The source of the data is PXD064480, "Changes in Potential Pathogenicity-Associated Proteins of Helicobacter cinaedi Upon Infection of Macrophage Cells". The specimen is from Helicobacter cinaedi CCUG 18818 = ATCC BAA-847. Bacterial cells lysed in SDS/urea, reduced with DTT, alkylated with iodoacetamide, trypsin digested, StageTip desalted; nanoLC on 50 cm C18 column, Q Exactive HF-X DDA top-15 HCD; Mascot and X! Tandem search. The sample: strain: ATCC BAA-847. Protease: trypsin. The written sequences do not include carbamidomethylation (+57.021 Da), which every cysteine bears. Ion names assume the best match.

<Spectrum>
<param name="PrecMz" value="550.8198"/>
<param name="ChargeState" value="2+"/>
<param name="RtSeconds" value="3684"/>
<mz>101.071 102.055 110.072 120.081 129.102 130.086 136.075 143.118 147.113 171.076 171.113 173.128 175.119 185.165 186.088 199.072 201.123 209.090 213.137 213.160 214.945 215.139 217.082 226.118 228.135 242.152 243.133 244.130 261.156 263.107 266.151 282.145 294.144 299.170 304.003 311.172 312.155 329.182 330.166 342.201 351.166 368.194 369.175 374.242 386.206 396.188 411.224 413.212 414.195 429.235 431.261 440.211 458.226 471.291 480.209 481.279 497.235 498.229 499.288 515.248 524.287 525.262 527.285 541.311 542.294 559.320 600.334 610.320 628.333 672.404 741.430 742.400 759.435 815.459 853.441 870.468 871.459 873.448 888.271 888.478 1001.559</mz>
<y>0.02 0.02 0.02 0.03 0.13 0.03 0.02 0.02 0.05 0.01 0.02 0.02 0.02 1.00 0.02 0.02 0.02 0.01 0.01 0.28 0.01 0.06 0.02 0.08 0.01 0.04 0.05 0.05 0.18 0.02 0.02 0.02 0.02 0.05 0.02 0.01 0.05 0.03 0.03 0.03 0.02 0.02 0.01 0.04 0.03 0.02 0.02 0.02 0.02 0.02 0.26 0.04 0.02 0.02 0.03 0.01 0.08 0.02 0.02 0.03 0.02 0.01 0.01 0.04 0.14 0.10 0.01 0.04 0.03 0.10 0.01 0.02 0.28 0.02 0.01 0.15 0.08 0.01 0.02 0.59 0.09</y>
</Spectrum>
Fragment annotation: Q immonium (101.071), E immonium (102.055), y1-H2O (129.102), y1-NH3 (130.086), int. GL-CO (143.118), y1 (147.113), int. GL (171.113), int. SL-CO (173.128), a2 (185.165), int. QG (186.088), int. ES-H2O (199.072), int. SL (201.123), b2 (213.160), int. IE-CO (215.139), int. ES (217.082), int. LN (228.135), int. LQ (242.152), int. IE (243.133), y2-NH3 (244.130), y2 (261.156), int. LQG (299.170), int. SLQ-H2O (311.172), int. IES-H2O (312.155), int. SLQ (329.182), int. IES (330.166), b3 (342.201), y3 (374.242), int. SLQG (386.206), b4-H2O (411.224), int. QGLN (413.212), b4 (429.235), y4 (431.261), int. ESLQ (458.226), y5-NH3 (542.294), y5 (559.320), y6 (672.404), y7-H2O (741.430), y7 (759.435), y8-H2O (870.468), y8-NH3 (871.459), y8 (888.478), y9 (1001.559)
Best candidate: VIESLQGLNK 0.99
Bonds covered: 9 of 9; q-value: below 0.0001; From protein: Uncharacterized protein (HCBAA847_0036, A0AAI8MKL9); Species: Helicobacter cinaedi; Neutral mass: 1099.625 Da; Residues the ladder does not order: none